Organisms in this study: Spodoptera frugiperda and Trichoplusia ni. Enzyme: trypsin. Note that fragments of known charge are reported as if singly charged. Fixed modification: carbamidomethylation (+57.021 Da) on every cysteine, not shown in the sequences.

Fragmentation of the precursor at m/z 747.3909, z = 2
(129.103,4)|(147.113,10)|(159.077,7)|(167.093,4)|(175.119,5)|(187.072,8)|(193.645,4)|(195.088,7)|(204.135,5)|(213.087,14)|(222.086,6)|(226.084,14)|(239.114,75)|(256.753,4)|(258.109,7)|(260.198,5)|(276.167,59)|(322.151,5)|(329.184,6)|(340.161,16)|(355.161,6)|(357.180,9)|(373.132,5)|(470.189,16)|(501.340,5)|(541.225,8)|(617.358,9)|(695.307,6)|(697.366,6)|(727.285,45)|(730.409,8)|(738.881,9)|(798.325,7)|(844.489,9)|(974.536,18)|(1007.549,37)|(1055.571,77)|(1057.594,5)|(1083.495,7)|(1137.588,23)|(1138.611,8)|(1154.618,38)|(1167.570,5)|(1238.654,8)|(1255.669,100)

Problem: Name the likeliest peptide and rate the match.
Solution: THTFYQVLIDTR (prob. 99%)

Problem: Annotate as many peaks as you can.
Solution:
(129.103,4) [?]|(147.113,10) [?]|(159.077,7) [?]|(167.093,4) [?]|(175.119,5) [y1]|(187.072,8) [?]|(193.645,4) [?]|(195.088,7) [?]|(204.135,5) [?]|(213.087,14) [?]|(222.086,6) [?]|(226.084,14) [?]|(239.114,75) [b2]|(256.753,4) [?]|(258.109,7) [?]|(260.198,5) [?]|(276.167,59) [y2]|(322.151,5) [b3-H2O]|(329.184,6) [?]|(340.161,16) [b3]|(355.161,6) [?]|(357.180,9) [?]|(373.132,5) [?]|(470.189,16) [?]|(501.340,5) [?]|(541.225,8) [?]|(617.358,9) [y5]|(695.307,6) [?]|(697.366,6) [?]|(727.285,45) [?]|(730.409,8) [?]|(738.881,9) [precursor-NH3(2+)]|(798.325,7) [?]|(844.489,9) [y7]|(974.536,18) [?]|(1007.549,37) [y8]|(1055.571,77) [?]|(1057.594,5) [?]|(1083.495,7) [?]|(1137.588,23) [y9-NH3]|(1138.611,8) [?]|(1154.618,38) [y9]|(1167.570,5) [?]|(1238.654,8) [?]|(1255.669,100) [y10]

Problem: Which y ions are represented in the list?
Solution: y1, y2, y5, y7, y8, y9 and y10.

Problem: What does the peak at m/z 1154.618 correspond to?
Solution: m/z 1154.618 represents y9, namely the last 9 residues (FYQVLIDTR), charge 1+.

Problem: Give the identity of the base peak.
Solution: That peak, m/z 1255.669, is y10: the last 10 residues (TFYQVLIDTR), charge 1+.

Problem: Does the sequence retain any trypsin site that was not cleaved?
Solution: No, none.